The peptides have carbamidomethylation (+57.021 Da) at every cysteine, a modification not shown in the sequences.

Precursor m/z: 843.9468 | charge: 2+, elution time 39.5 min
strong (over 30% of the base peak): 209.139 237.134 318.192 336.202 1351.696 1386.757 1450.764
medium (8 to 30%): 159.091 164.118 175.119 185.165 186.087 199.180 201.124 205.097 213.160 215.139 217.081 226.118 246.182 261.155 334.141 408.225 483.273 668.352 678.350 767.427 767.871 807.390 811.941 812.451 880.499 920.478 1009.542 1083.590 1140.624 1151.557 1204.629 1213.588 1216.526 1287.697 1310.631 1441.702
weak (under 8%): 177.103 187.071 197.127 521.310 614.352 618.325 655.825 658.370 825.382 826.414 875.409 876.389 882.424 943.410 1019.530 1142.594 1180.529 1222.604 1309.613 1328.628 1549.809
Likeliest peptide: HVVFGQVLEGM[Oxidation]DIVK
Estimated probability: 99%
PTMs: oxidation on M11
Monoisotopic mass: 1685.8811 Da
Error: -1.2 ppm
Neutral mass: 1685.879 Da
Peaks accounted for:
ion	m/z
FG-CO internal	177.103
VL-CO internal	185.165
GQ internal	186.087
EG internal	187.071
FG internal	205.097
a2	209.139
VL internal	213.160
b2	237.134
y2	246.182
b3-H2O	318.192
b3	336.202
b4	483.273
y6-CH4SO	614.352
b12-H2O(2+)	655.825
b6	668.352
y6	678.350
b7	767.427
y7	807.390
b8	880.499
y8	920.478
b9	1009.542
y9	1019.530
y11-CH4SO	1140.624
y11	1204.629
b11	1213.588
y12-CH4SO	1287.697
b12-H2O	1310.631
b12	1328.628
y12	1351.696
y13-CH4SO	1386.757
b13	1441.702
y13	1450.764
y14	1549.809

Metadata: The sample was sourced from Nicotiana benthamiana. Sample conditions: material: leaf; treatment: biotin labelling; time: 30 min; extract: streptavidin enrichment of biotinylated proteins. Protease for the digest: trypsin. Spectra from Q Exactive, fragmentation method HCD.